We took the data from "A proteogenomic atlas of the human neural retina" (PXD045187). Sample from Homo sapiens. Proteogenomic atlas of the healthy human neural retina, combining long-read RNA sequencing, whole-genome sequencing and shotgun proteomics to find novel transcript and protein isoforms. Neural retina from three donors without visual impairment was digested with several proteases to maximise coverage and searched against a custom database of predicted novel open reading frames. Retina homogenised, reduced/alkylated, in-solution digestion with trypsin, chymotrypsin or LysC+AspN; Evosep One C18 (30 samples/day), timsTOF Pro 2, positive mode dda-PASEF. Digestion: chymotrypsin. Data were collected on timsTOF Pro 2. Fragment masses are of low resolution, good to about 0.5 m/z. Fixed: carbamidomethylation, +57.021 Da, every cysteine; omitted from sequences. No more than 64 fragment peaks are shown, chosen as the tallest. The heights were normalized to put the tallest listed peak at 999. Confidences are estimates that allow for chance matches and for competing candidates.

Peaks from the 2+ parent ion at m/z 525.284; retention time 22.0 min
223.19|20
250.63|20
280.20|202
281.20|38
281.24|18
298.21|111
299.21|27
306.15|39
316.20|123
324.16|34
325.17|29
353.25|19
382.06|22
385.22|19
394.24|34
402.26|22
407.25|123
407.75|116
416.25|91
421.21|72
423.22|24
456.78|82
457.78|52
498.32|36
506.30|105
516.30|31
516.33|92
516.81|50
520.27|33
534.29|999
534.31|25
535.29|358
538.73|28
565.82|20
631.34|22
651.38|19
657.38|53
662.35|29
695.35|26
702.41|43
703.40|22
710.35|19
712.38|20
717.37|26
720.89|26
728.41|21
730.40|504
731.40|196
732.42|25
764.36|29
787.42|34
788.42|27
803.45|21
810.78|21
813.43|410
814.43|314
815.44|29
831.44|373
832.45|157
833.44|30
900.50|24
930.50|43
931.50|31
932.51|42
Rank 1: HGEPIPVTVT
Reliability: 99%
Chemical formula: C47H76N12O15
Explained intensity: 60%
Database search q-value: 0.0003
Organism: Homo sapiens
Neutral mass: 1048.553 Da
Cleavage: one end was not made by the enzyme
Stretches of unproven order: H1-E3
Assignments:
- 324.16: b3
- 421.21: b4
- 534.29: b5
- 631.34: b6
- 316.20: b6++
- 730.40: b7
- 831.44: b8
- 416.25: b8++
- 930.50: b9
- 498.32: y5-H2O
- 306.15: b3-H2O
- 712.38: b7-H2O
- 813.43: b8-H2O
- 407.25: b8-H2O++
- 506.30: a5
- 702.41: a7
- 803.45: a8
- 731.40: b7 isotope
- 832.45: b8 isotope
- 931.50: b9 isotope